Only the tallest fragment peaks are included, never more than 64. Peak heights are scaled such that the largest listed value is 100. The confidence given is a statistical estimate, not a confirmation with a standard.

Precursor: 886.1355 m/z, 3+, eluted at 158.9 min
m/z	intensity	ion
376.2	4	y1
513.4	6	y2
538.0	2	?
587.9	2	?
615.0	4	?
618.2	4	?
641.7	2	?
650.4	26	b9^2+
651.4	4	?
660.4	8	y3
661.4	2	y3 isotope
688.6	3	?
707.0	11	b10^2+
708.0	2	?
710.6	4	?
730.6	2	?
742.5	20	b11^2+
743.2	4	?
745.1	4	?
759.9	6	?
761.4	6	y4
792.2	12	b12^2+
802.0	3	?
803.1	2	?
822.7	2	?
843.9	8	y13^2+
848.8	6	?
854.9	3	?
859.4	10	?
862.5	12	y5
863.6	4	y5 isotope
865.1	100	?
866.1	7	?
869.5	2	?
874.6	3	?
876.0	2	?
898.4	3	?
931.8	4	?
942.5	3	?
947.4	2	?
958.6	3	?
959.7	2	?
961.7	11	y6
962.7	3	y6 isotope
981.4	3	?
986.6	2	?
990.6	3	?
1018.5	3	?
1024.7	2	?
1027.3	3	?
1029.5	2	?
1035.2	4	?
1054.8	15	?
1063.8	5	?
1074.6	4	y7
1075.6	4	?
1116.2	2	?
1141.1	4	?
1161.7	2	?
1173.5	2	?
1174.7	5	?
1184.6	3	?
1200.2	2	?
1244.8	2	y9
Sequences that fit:
- [+229.1629]-M[+15.9949]M[+15.9949]C[+57.0215]SSLEQALAVLVTTFHK[+229.1629] [90%]
Chemical formula: C110[13C]8H196N26[15N]2O34S3; Monoisotopic mass: 2655.3840 Da; Precursor error: +0.3 ppm; Intensity explained: 34%; Bonds covered: 11 of 18; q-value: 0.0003; Protein match: Protein S100-A2 (S100A2, P29034); Protein positions: 1-19; Precursor neutral mass: 2655.385 Da

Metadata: The sample was obtained from Homo sapiens. Recorded for this sample: fraction: 17. Digested with trypsin. The instrument in this experiment was Orbitrap Fusion Lumos; ions were fragmented by CID. Fragment masses are of low resolution, good to about 0.5 m/z.